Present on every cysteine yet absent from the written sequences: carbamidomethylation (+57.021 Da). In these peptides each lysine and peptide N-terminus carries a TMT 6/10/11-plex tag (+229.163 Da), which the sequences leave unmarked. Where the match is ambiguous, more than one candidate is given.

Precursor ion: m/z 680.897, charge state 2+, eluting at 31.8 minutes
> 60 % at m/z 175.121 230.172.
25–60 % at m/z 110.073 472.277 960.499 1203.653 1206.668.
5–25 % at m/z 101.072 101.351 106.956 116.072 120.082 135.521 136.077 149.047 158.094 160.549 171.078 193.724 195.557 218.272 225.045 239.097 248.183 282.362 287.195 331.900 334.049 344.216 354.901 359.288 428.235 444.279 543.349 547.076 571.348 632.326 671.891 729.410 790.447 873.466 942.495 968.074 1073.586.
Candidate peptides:
1) GGQVSGGTSILR | 0.99
Modifications: only the fixed ones
Bond coverage: 8 of 11
Protein match: Keratin, type II cytoskeletal 79 (Krt79, Q8VED5)
Protein positions: 508-519
Measured neutral mass: 1359.779 Da
Order taken from the database: S5-T8
Marked peaks: [(175.121, "y1"), (230.172, "whole tag"), (960.499, "b9"), (472.277, "b3"), (790.447, "y8"), (571.348, "b4"), (942.495, "b9-H2O"), (543.349, "a4"), (1073.586, "b10"), (873.466, "b8"), (158.094, "y1-NH3"), (671.891, "prec-H2O 2+"), (344.216, "b2"), (444.279, "a3"), (287.195, "b1"), (101.072, "Q immonium")]

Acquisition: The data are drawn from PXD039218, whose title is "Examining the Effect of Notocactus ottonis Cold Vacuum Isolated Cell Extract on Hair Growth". Skin proteins extracted, FASP trypsin digestion, TMT 10-plex labelling, basic pH reversed-phase stage-tip fractionation into 12 fractions, LC-MS/MS on Q Exactive. Experimental condition: organism: Mus musculus; material: skin; treatment: vehicle (propylene glycol, ethanol, water); time: 1 week; fraction: 4. The sample was digested using trypsin. Mass spectrometer: Q Exactive. Fragmentation method: HCD.